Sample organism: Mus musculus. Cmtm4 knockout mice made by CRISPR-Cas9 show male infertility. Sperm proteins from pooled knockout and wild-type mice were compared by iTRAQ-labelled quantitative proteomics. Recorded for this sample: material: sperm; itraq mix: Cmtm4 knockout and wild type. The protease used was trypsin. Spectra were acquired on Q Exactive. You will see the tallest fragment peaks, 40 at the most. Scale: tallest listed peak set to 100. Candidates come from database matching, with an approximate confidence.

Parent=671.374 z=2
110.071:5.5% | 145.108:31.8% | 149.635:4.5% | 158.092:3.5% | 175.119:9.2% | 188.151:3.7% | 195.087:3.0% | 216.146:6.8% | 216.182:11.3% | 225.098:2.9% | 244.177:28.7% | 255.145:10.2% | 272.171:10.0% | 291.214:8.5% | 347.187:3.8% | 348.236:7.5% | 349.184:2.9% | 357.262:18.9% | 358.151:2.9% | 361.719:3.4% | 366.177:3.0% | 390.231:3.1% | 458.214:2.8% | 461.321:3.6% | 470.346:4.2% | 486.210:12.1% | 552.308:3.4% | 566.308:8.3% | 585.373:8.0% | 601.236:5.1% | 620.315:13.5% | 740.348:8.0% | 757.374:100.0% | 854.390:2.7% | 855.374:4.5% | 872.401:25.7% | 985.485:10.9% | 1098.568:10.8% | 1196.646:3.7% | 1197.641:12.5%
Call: (+144.10)-VIIN(+0.98)HGYQPR
Chance of being right: 99%
Modifications: an iTRAQ 4-plex tag on the N-terminus and deamidation on N4
Molecular formula: C58[13C]3H96N17[15N]O16
Monoisotopic mass: 1340.7323 Da
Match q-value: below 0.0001
Protein: Probable threonine protease PRSS50 (Prss50, Q8BLH5)
Protein positions: 240-249
Organism: Mus musculus
Observed mass: 1340.733 Da
Peak annotations: 110.071 = immonium H, 145.108 = intact tag, 158.092 = y1-NH3, 175.119 = y1, 195.087 = internal HG, 216.182 = a1, 244.177 = b1, 255.145 = y2-NH3, 272.171 = y2, 357.262 = b2, 358.151 = internal HGY, 361.719 = b5^2, 366.177 = internal IN(+0.98)H, 390.231 = b6^2, 470.346 = b3, 486.210 = internal HGYQ, 585.373 = b4, 620.315 = y5, 740.348 = y6-NH3, 757.374 = y6, 855.374 = y7-NH3, 872.401 = y7, 985.485 = y8, 1098.568 = y9